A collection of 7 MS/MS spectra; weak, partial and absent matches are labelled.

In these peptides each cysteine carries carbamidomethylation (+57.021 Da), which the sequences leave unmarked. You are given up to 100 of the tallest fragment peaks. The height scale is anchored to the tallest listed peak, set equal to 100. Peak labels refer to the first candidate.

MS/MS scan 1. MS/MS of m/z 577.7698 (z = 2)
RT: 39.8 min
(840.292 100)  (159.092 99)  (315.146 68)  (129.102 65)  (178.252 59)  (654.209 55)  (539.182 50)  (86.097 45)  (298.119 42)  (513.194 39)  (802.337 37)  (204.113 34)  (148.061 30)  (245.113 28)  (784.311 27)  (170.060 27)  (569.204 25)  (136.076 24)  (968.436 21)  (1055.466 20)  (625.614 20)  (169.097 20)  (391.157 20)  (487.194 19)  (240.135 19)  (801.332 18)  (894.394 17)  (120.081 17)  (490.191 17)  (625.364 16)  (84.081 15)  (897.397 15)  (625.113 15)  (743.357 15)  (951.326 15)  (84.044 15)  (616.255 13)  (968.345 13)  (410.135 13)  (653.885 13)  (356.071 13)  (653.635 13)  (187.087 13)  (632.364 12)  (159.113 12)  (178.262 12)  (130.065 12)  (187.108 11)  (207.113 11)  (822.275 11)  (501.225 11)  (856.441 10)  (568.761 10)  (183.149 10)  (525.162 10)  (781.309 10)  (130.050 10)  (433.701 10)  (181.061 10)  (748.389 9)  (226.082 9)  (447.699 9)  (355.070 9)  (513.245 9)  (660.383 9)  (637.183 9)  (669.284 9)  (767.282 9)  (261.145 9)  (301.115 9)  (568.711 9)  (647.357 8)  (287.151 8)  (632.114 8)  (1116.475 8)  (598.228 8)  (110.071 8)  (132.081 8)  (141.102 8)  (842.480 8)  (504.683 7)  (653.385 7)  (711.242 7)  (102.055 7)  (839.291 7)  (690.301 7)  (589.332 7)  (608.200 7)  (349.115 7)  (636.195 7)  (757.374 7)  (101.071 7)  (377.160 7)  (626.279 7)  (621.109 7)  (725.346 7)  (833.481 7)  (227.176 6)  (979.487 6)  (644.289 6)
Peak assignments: none made
Interpretation: unassigned
Observed mass: 1153.525 Da

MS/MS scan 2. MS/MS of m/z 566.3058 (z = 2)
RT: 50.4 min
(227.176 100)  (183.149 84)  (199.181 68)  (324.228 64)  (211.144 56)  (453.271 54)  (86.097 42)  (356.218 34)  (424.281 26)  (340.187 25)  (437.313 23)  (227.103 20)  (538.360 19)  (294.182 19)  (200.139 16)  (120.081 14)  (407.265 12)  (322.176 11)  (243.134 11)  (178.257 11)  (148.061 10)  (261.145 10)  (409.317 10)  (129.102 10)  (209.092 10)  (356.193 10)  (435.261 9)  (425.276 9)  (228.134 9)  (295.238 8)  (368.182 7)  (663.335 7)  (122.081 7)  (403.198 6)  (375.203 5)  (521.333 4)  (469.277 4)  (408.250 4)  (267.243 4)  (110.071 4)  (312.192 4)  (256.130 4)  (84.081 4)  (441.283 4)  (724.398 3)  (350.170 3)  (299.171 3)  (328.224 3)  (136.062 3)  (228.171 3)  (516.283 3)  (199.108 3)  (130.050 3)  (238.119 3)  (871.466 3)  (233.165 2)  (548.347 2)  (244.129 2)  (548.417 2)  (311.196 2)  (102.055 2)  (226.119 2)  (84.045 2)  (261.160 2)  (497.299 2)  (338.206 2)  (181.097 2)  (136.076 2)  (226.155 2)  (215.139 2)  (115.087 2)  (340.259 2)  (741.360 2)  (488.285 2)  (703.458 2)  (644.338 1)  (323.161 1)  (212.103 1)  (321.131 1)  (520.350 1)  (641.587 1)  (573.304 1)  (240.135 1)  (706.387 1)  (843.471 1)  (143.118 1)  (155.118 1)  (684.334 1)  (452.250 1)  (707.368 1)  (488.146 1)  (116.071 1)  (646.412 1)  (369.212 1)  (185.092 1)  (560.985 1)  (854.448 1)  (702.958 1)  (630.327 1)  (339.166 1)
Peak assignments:
148.061 → y1+
261.145 → y2+
663.335 → y6+
228.134 → b2+
299.171 → b3+
356.193 → b4+
469.277 → b5+
724.398 → b8+
871.466 → b9+
130.050 → y1-H2O+
243.134 → y2-H2O+
339.166 → b4-NH3+
452.250 → b5-NH3+
706.387 → b8-H2O+
707.368 → b8-NH3+
854.448 → b9-NH3+
200.139 → a2+
441.283 → a5+
843.471 → a9+
84.045 → immonium E-H2O
86.097 → immonium L/I
102.055 → immonium E
120.081 → immonium F
Interpretation: NIAGIPSAFLE (prob. 0.98)
Precursor mass error: -0.1 ppm | Observed mass: 1130.597 Da | Order taken from the database: N1-I2, P6-A8

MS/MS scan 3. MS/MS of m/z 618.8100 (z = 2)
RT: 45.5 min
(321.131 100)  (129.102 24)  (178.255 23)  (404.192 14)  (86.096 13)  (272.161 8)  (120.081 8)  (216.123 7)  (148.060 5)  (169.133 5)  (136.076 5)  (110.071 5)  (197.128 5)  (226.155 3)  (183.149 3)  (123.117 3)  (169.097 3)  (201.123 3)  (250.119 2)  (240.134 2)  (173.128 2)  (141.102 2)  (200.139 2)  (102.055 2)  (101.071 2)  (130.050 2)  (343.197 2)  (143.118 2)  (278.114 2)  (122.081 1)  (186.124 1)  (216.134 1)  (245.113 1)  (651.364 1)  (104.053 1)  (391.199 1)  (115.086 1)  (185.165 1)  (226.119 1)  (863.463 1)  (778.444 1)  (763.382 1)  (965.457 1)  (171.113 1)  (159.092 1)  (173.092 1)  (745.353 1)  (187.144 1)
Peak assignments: none made
Interpretation: no peptide assigned
Observed mass: 1235.605 Da

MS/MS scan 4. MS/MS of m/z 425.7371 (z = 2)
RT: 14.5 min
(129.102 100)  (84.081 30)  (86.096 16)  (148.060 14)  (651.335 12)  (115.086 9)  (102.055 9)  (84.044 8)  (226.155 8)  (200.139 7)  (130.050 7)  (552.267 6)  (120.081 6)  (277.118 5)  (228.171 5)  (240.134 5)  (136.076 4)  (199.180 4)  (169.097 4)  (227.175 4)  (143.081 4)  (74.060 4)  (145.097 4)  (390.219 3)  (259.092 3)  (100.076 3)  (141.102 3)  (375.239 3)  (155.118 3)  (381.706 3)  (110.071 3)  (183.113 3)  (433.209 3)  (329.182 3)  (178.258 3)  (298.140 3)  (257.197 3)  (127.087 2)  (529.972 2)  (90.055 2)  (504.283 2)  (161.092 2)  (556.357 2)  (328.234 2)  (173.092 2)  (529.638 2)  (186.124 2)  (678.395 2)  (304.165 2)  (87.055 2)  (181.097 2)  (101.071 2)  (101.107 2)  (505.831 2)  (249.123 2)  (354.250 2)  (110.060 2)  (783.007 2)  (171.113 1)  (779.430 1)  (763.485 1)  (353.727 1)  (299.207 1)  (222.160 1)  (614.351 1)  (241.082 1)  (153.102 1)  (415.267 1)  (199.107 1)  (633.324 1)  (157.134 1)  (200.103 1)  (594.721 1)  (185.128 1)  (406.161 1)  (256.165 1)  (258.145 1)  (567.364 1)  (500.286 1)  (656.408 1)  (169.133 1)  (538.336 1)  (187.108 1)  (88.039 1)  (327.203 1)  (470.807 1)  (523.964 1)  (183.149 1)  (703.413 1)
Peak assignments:
148.060 → y1+
552.267 → y4+
651.335 → y5+
779.430 → y6+
390.219 → y6++
200.139 → b2+
299.207 → b3+
703.413 → b6+
130.050 → y1-H2O+
277.118 → y2-H2O+
406.161 → y3-H2O+
633.324 → y5-H2O+
381.706 → y6-NH3++
183.113 → b2-NH3+
538.336 → b5-H2O+
84.044 → immonium E-H2O
84.081 → immonium K-NH3
101.107 → immonium K
102.055 → immonium E
120.081 → immonium F
Interpretation: AKVKEFE (prob. 0.35) or AKVKFEE (prob. 0.25)
More than one sequence is compatible with the scan.
Observed mass: 849.460 Da

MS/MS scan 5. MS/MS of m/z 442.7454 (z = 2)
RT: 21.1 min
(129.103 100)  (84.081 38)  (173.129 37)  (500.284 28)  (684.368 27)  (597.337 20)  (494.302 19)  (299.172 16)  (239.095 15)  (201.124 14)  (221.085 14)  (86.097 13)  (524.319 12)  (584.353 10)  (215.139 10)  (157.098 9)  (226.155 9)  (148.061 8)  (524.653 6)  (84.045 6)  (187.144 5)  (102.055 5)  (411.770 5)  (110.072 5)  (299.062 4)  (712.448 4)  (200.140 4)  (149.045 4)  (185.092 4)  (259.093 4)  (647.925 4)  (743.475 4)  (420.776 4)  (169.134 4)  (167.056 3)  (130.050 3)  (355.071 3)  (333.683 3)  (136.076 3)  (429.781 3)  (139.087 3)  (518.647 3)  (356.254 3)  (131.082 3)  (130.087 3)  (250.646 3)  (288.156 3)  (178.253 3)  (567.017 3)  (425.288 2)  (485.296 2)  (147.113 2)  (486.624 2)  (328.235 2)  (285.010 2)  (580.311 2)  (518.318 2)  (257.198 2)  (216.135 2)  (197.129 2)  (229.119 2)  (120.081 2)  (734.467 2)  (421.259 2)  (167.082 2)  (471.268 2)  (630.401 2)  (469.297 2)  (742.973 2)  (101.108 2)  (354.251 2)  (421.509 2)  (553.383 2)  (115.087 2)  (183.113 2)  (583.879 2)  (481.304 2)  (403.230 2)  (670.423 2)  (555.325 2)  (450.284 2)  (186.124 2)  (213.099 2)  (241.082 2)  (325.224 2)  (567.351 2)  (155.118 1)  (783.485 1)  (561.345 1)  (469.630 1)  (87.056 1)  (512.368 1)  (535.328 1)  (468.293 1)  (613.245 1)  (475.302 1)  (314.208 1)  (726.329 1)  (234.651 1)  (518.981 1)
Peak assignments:
148.061 → y1+
403.230 → y3+
500.284 → y4+
250.646 → y4++
597.337 → y5+
299.172 → y5++
684.368 → y6+
201.124 → b2+
288.156 → b3+
130.050 → y1-H2O+
580.311 → y5-NH3+
333.683 → y6-H2O++
183.113 → b2-H2O+
173.129 → a2+
450.284 → int(PPVR)
84.045 → immonium E-H2O
86.097 → immonium L/I
102.055 → immonium E
Interpretation: SLSPPVRE (prob. 0.85)
Precursor mass error: -0.1 ppm | Observed mass: 883.476 Da | Order taken from the database: S1-L2, V6-R7

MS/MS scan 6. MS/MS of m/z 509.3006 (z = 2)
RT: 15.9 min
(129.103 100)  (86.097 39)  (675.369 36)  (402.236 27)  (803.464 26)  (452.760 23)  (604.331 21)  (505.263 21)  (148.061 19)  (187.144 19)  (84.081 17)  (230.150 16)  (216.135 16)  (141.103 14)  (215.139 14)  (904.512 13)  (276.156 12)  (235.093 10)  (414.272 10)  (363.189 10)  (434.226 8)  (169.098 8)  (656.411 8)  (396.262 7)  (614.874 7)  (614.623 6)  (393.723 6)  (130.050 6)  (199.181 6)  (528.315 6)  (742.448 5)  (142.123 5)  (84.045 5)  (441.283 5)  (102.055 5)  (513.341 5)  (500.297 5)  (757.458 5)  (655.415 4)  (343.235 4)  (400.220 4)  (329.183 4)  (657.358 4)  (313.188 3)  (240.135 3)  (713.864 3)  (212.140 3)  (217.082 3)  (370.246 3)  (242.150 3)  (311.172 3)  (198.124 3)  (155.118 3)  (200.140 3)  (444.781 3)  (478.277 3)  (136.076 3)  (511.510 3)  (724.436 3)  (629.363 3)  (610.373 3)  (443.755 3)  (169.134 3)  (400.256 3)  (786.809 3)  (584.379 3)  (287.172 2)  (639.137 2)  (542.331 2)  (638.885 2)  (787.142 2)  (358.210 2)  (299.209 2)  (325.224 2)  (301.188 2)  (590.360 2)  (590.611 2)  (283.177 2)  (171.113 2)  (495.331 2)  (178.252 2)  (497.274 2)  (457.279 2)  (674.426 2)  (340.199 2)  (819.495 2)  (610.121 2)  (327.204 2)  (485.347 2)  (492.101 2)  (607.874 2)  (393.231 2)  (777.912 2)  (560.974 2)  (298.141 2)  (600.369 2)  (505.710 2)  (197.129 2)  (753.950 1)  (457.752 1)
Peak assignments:
148.061 → y1+
276.156 → y2+
363.189 → y3+
434.226 → y4+
505.263 → y5+
604.331 → y6+
675.369 → y7+
803.464 → y8+
402.236 → y8++
904.512 → y9+
452.760 → y9++
215.139 → b2+
343.235 → b3+
414.272 → b4+
513.341 → b5+
584.379 → b6+
655.415 → b7+
742.448 → b8+
130.050 → y1-H2O+
657.358 → y7-H2O+
329.183 → y7-H2O++
393.231 → y8-H2O++
393.723 → y8-NH3++
443.755 → y9-H2O++
197.129 → b2-H2O+
325.224 → b3-H2O+
396.262 → b4-H2O+
495.331 → b5-H2O+
724.436 → b8-H2O+
187.144 → a2+
485.347 → a5+
500.297 → prec-H2O++
171.113 → int(AV)
198.124 → int(SK-H2O)
200.140 → int(KA)
212.140 → int(TK-H2O)
216.135 → int(SK)
230.150 → int(TK)
242.150 → int(AVA)
283.177 → int(TKA-H2O)
287.172 → int(ASK)
299.209 → int(KAV)
301.188 → int(TKA)
313.188 → int(AVAA)
358.210 → int(AASK)
370.246 → int(KAVA)
400.256 → int(TKAV)
84.045 → immonium E-H2O
84.081 → immonium K-NH3
86.097 → immonium L/I
102.055 → immonium E
Interpretation: ITKAVAASKE (prob. 0.90)
Precursor mass error: +0.0 ppm | Observed mass: 1016.587 Da | Order taken from the database: none

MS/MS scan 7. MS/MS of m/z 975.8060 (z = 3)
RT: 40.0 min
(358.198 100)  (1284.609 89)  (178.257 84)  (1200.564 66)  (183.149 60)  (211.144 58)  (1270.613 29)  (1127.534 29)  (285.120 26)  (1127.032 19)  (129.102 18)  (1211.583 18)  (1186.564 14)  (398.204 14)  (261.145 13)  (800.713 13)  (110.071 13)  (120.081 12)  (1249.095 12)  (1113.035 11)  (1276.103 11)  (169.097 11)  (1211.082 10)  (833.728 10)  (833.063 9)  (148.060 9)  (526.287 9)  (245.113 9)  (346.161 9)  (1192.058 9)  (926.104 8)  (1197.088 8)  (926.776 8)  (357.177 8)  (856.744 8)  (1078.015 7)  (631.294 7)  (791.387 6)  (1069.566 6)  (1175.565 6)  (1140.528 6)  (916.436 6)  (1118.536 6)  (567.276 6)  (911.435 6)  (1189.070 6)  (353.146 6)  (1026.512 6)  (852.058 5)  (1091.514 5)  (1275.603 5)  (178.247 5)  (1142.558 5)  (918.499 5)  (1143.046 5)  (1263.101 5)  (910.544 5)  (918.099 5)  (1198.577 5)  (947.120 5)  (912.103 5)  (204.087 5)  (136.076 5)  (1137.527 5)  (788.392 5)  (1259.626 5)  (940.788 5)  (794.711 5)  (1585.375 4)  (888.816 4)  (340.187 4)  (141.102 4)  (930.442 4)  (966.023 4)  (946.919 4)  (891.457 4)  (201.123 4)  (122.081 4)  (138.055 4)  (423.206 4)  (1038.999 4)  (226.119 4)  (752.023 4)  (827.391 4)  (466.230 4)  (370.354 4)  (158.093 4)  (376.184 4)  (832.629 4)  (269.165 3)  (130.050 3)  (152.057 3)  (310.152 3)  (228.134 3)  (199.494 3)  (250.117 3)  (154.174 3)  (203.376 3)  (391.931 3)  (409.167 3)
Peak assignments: none made
Interpretation: unknown
Observed mass: 2924.396 Da

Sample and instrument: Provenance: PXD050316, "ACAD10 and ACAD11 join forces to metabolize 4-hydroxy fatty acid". Taxon: Homo sapiens. The digestion used Glu-C. MS/MS on Orbitrap Fusion Lumos, fragmentation by HCD.